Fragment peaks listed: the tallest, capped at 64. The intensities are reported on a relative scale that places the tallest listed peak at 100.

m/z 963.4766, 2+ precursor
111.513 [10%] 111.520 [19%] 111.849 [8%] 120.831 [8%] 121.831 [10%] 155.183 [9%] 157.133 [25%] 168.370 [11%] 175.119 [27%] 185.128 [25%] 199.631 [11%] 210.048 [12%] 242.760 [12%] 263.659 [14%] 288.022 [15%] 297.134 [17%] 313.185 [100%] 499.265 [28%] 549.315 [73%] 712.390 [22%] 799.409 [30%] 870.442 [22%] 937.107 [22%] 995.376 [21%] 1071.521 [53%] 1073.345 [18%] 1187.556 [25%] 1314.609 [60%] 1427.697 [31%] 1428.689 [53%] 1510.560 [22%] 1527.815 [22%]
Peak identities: y1 at 175.119; y4 at 549.315; y6 at 799.409; y7 at 870.442; y9 at 1071.521; y11 at 1314.609; y12 at 1427.697; b2 at 185.128; b3 at 313.185; b4 at 499.265; a2 at 157.133; y12+i at 1428.689
Top candidate: AIQWLQDNSASYFLNR
Reliability: 0.99
Lower-ranked matches: -
Modified residues: none; Formula: C87H128N24O26; Calculated mass: 1924.9432 Da; Intensity explained: 63%; Bonds covered: 9 of 15; Protein's organism: Homo sapiens; Neutral mass: 1924.939 Da

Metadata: This one is from Homo sapiens. The experiment used HCD for fragmentation.